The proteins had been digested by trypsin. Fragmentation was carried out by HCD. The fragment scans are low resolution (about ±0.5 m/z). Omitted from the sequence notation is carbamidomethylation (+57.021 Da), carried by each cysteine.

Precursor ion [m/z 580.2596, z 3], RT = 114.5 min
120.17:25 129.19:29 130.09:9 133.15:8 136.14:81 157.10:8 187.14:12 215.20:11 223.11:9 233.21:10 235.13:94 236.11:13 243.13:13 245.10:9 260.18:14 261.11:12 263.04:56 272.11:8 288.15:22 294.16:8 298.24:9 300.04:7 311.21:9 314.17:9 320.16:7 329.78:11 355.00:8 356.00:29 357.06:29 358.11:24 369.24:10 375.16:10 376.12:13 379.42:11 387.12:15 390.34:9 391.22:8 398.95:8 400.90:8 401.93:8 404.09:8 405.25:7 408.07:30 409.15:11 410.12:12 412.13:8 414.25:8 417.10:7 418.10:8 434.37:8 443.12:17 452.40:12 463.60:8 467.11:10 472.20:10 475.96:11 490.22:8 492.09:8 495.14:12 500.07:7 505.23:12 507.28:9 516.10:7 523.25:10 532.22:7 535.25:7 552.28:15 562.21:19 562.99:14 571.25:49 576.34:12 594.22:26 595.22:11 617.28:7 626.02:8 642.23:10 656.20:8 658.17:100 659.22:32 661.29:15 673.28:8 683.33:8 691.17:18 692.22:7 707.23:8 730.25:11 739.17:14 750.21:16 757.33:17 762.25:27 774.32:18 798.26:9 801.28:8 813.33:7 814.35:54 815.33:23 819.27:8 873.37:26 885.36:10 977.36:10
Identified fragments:
294.16,y2
408.07,y3
571.25,y4
658.17,y5
329.78,y5++
757.33,y6
814.35,y7
977.36,y8
263.04,b2
376.12,b3
505.23,b4
691.17,b6
762.25,b7
532.22,b10-H2O++
235.13,a2
136.14,immonium Y
409.15,y3 isotope
659.22,y5 isotope
692.22,b6 isotope
815.33,y7 isotope
Suggested sequence: DFLEADAYGVSYNM(ox)K, confident, 99%
Elemental formula: C77H111N17O27S
Monoisotopic mass: 1737.7556 Da
Matched intensity: 42%
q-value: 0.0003
Order taken from the database: D1-F2, A5-D6, M14-K15